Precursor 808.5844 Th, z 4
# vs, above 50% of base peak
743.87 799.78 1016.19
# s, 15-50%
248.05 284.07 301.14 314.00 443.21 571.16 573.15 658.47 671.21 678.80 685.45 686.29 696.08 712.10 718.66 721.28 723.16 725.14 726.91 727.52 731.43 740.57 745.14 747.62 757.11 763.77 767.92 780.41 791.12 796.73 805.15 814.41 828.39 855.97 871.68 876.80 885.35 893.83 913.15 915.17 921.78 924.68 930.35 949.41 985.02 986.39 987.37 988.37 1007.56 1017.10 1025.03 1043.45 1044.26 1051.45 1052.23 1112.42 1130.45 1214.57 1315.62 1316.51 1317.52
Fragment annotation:
y3: 443.21
y4: 571.16
y5: 686.29
y6: 814.41
y8: 986.39
y9: 1043.45
y10: 1130.45
y12: 1316.51
y13++: 723.16
b14++: 893.83
b16++: 1016.19
b17++: 1051.45
y10-H2O: 1112.42
b15-H2O++: 949.41
y9 13C: 1044.26
y12 13C: 1317.52
Peptide: EK[Label:13C(6)15N(2)]EK[Label:13C(6)15N(2)]EK[Label:13C(6)15N(2)]EDDEEEEDEDASGGDQDQEER[Label:13C(6)15N(4)], near certain
Formula: C99[13C]24H189N25[15N]10O65
Theoretical neutral mass: 3230.3068 Da
Error: +0.5 ppm
Intensity explained: 27%
Protein: Double-strand-break repair protein rad21 homolog (RAD21, O60216)
Residues whose order the peaks leave open: E1-D14, G20-D21, E25-R27

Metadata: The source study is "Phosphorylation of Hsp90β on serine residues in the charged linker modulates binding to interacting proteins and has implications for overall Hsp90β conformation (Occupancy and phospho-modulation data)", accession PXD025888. Source species: Homo sapiens. Data were collected on Orbitrap Fusion. The fragment scans are low resolution (about ±0.5 m/z).